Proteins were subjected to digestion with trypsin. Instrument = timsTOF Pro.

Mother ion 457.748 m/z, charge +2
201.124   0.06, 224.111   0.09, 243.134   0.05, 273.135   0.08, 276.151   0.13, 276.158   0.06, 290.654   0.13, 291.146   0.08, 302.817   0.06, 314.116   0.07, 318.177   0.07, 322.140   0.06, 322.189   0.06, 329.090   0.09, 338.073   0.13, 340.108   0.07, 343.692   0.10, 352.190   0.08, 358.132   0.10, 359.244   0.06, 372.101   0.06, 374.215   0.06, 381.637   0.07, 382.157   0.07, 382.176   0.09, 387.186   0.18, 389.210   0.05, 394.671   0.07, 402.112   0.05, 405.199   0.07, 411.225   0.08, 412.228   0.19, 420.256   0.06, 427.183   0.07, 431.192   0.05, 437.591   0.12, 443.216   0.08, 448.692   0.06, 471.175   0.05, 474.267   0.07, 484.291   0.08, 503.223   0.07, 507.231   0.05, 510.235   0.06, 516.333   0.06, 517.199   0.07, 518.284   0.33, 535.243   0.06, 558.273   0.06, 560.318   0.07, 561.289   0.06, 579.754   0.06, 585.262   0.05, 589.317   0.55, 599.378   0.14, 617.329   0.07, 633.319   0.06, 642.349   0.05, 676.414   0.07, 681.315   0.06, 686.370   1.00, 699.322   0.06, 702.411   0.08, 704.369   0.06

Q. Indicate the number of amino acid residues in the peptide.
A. It contains 8 residues.

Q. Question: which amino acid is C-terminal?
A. K (lysine).

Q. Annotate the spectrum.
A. 276.158 is y2 +EK | 405.199 is y3 +E | 518.284 is y4 +L | 589.317 is y5 +A | 686.370 is y6 +P | 343.692 is y6^2 | 387.186 is y3-18 | 201.124 is a2 | 411.225 is internal PALE | 443.216 is internal ALEE

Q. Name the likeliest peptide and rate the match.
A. DLPALEEK (confidence 99%)

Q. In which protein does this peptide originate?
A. Acetyltransferase, GNAT family (BruAb1_1669, Q57BJ6), residues 147 to 154.

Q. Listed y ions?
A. y2, y3, y4, y5 and y6.